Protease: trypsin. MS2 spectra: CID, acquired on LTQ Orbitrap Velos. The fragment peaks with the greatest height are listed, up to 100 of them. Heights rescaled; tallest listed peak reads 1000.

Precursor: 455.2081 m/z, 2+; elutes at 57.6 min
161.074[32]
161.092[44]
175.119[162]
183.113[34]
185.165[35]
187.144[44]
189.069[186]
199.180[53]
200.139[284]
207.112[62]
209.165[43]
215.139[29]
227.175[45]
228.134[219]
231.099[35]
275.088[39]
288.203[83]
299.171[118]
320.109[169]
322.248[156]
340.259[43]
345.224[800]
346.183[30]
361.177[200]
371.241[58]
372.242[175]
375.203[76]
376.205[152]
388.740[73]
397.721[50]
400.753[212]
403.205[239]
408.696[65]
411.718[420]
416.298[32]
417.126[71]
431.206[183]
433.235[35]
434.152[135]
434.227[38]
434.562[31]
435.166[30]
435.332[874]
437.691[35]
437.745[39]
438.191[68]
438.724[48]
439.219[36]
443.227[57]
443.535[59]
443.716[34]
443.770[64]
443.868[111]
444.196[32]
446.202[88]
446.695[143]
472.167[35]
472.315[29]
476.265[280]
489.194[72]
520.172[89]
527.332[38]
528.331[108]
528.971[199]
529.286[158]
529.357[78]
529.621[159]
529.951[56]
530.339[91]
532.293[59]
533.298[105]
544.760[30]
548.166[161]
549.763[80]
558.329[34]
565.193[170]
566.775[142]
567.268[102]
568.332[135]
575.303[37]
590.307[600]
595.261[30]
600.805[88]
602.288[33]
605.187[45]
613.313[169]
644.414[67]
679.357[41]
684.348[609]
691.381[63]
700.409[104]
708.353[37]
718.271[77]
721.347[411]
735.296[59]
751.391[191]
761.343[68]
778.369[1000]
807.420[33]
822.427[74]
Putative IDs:
1. MGMNMGLR: 99%
Modifications: none; Formula: C35H64N12O10S3; Matched intensity: 38%; Bond coverage: 7 of 7; Measured neutral mass: 908.402 Da; Stretches of unproven order: none
Ion assignments:
- 778.369: y7
- 345.224: y3
- 590.307: y5
- 721.347: y6
- 476.265: y4
- 361.177: y6++
- 189.069: b2
- 565.193: b5
- 320.109: b3
- 175.119: y1
- 548.166: b5-NH3
- 446.695: p-NH3++
- 434.152: b4
- 446.202: p-H2O++
- 288.203: y2
- 718.271: b7-NH3
- 417.126: b4-NH3
- 761.343: y7-NH3
- 735.296: b7
- 605.187: b6-NH3
- 161.074: a2